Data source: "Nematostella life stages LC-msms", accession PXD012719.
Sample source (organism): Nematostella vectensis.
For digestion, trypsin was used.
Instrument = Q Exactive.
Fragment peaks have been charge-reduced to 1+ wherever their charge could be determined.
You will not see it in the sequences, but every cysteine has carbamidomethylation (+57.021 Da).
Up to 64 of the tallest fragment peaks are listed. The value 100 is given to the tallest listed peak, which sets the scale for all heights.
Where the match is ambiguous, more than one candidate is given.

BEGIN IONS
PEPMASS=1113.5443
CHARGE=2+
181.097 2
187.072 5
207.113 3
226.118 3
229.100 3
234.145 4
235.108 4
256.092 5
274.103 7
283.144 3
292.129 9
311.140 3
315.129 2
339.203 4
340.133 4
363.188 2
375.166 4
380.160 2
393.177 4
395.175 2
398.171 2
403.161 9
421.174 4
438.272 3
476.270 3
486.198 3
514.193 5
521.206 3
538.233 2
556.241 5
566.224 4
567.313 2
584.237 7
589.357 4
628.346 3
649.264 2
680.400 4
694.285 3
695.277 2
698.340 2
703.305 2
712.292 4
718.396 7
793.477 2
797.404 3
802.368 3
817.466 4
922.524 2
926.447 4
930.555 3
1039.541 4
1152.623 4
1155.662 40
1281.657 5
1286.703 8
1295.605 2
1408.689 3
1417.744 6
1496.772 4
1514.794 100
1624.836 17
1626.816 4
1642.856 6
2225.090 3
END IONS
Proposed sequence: GESFYQPMMPQLVELLESK
Probability: 0.99
PTMs: none
Theoretical neutral mass: 2225.0748 Da
Backbone bonds with an ion: 15 of 18
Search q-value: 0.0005
Protein: Arginine--tRNA ligase, cytoplasmic (NEMVEDRAFT_v1g229489, A7S644)
Taxon: Nematostella vectensis
Observed mass: 2225.074 Da
Order taken from the database: G1-E2, P10-Q11, S18-K19
Peak labels:
234.145	y2
363.188	y3
476.270	y4
589.357	y5
718.396	y6
817.466	y7
930.555	y8
1155.662	y10
1286.703	y11
1417.744	y12
1514.794	y13
1642.856	y14
187.072	b2
274.103	b3
421.174	b4
584.237	b5
712.292	b6
1496.772	y13-H2O
1624.836	y14-H2O
256.092	b3-H2O
403.161	b4-H2O
566.224	b5-H2O
694.285	b6-H2O
695.277	b6-NH3
393.177	a4
556.241	a5
207.113	int SF-CO
226.118	int QP
229.100	int PM
235.108	int SF
283.144	int FY-CO
292.129	int YQ
311.140	int FY
339.203	int PQL
380.160	int SFY-H2O
398.171	int SFY
438.272	int PQLV
567.313	int PQLVE
680.400	int PQLVEL
698.340	int PMMPQL